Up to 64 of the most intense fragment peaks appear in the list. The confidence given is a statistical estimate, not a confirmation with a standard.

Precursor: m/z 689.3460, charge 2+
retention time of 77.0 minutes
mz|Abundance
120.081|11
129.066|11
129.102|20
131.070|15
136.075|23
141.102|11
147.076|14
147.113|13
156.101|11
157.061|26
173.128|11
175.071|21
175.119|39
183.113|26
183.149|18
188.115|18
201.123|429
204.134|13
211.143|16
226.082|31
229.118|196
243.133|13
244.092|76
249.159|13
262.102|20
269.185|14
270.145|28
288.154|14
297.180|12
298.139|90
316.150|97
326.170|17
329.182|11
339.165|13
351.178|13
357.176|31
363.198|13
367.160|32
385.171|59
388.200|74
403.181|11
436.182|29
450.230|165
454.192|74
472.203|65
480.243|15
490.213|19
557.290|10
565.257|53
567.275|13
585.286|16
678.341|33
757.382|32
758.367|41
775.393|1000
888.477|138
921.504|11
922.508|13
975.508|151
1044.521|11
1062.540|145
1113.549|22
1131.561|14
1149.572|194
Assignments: 175.119 y(1) +R, 363.198 y(3) +ST, 450.230 y(4) +S, 565.257 y(5) +D, 678.341 y(6) +L, 775.393 y(7) +P, 388.200 y(7)²⁺, 888.477 y(8) +L, 975.508 y(9) +S, 1062.540 y(10) +S, 1149.572 y(11) +S, 229.118 b(2) +DL, 316.150 b(3) +S, 403.181 b(4) +S, 490.213 b(5) +S, 757.382 y(7)-H2O, 758.367 y(7)-NH3, 1044.521 y(10)-H2O, 1131.561 y(11)-H2O, 298.139 b(3)-H2O, 385.171 b(4)-H2O, 472.203 b(5)-H2O, 585.286 b(6)-H2O, 201.123 a(2), 288.154 a(3), 147.076 int SS-CO, 157.061 int SS-H2O, 175.071 int SS, 183.149 int LP-CO, 211.143 int LP, 244.092 int SSS-H2O, 262.102 int SSS, 326.170 int PLD
Possible identities:
  DLSSSLPLDSSTR - confident
Chemical formula: C56H96N16O24
Error: -0.6 ppm
Intensity explained: 85%
Backbone bonds with an ion: 10 of 12

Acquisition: This one is from Marchantia polymorpha. The digestion used trypsin. The instrument in this experiment was Orbitrap Exploris 480; ions were fragmented by HCD.